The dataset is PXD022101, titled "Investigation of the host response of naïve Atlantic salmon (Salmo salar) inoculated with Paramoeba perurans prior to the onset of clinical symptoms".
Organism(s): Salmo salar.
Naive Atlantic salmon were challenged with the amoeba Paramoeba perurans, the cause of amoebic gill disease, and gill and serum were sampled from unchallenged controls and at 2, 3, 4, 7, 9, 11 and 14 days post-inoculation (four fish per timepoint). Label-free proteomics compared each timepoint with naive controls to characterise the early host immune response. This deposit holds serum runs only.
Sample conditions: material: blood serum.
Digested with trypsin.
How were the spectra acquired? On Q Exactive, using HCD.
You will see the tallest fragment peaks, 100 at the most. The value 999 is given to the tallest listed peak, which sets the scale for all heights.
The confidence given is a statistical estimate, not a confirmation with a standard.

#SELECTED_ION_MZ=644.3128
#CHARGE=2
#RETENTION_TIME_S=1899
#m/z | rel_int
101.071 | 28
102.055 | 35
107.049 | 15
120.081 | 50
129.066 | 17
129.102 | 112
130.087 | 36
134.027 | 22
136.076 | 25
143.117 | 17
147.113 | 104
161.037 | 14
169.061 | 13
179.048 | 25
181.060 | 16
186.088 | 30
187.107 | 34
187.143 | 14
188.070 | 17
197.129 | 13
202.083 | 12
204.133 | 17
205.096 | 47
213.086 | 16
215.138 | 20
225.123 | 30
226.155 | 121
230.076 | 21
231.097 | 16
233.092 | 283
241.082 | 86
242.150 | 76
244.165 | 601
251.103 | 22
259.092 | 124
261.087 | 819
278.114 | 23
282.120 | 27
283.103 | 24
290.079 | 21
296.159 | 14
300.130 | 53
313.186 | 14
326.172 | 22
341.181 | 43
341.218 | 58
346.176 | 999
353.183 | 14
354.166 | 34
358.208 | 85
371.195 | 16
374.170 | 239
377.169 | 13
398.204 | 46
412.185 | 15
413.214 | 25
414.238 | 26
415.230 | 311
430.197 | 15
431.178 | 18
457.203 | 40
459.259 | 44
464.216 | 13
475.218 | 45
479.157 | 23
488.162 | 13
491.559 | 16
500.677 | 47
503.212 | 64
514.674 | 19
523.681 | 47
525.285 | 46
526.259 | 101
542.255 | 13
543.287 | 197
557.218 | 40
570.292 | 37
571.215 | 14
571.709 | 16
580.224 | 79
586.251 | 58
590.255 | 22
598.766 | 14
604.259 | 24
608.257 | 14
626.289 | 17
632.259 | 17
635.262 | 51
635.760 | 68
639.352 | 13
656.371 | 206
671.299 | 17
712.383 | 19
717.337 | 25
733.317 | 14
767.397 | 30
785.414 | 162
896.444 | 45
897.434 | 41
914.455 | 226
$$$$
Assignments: {"y1": 147.113, "y2": 244.165, "y3": 358.208, "y4": 415.230, "y5": 543.287, "y6": 656.371, "y7": 785.414, "y8": 914.455, "b2": 261.087, "b3": 374.170, "b4": 503.212, "b5": 632.259, "y1-H2O": 129.102, "y1-NH3": 130.087, "y2-H2O": 226.155, "y3-NH3": 341.181, "y4-NH3": 398.204, "y5-NH3": 526.259, "y7-H2O": 767.397, "y8-H2O": 896.444, "y8-NH3": 897.434, "a2": 233.092, "a3": 346.176, "a4": 475.218, "a5": 604.259, "int(QG)": 186.088, "int(EE-CO)": 231.097, "int(EE-H2O)": 241.082, "int(LQ)": 242.150, "int(EE)": 259.092, "int(QGN)": 300.130, "int(ELQ-H2O)": 353.183, "int(ELQ)": 371.195, "int(LQGN)": 413.214, "imm Q": 101.071, "imm E": 102.055, "imm Y": 136.076}
Proposed peptides:
#1 D[Dehydrated]YIEELQGNPK (prob. 0.90)
Calculated mass: 1286.6143 Da
Precursor mass error: -2.5 ppm
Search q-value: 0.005
Observed mass: 1286.611 Da
Order taken from the database: D1-Y2